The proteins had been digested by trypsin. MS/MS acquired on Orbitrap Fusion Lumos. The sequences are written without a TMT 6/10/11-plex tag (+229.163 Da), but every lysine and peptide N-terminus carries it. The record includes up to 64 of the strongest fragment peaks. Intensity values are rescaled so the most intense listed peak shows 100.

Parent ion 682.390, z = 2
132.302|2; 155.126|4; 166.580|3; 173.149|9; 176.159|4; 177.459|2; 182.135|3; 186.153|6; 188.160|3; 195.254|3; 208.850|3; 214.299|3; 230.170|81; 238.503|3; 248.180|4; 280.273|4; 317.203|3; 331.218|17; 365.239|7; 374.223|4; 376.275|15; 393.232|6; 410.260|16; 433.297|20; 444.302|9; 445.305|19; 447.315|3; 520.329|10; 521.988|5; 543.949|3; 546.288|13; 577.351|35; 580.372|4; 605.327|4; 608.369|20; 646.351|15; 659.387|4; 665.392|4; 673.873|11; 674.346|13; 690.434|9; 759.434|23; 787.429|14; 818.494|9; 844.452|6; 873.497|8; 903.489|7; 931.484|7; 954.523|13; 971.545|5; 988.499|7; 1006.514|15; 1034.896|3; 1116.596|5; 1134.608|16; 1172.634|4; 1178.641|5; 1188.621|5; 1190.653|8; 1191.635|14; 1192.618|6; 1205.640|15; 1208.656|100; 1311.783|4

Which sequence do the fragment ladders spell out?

The neutral mass calculated from the precursor m/z 682.390 and charge 2+ is 1362.765 Da.

y series, C-terminal residue first, counted from water plus a proton (19.018):
y1 376.275: +357.257 = K(+229.16)
y2 433.297: +57.022 = G
y3 520.329: +87.032 = S
y4 577.351: +57.022 = G
y5 690.434: +113.083 = L/I
y6 818.494: +128.060 = Q
y7 971.545: +153.051 = H(+15.99)
From the final y ion to the whole peptide (MH+): 392.23 = Y with the terminal +229.16

b series, read from the N-terminus, starting from a proton (1.007):
b1 393.232: +392.225 = Y with the terminal +229.16
b2 546.288: +153.056 = H(+15.99)
b3 674.346: +128.058 = Q
b4 787.429: +113.083 = L/I
b5 844.452: +57.023 = G
b6 931.484: +87.032 = S
b7 988.499: +57.015 = G
From the end of the b ladder to the whole peptide (MH+, less water): 357.26 = K(+229.16)

The peptide in the match is YH(ox)QIGSGK, at 1362.766 Da by calculation. The mass differences alone cannot distinguish L from I.

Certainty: 0.90
Explained peaks:
- intact tag, 230.170
- a1, 365.239
- y1, 376.275
- b1, 393.232
- y2, 433.297
- y3, 520.329
- b2, 546.288
- y4, 577.351
- a3, 646.351
- p-17^2, 673.873
- b3, 674.346
- y5, 690.434
- a4, 759.434
- b4, 787.429
- y6, 818.494
- b5, 844.452
- a6, 903.489
- b6, 931.484
- y7-17, 954.523
- y7, 971.545
- b7, 988.499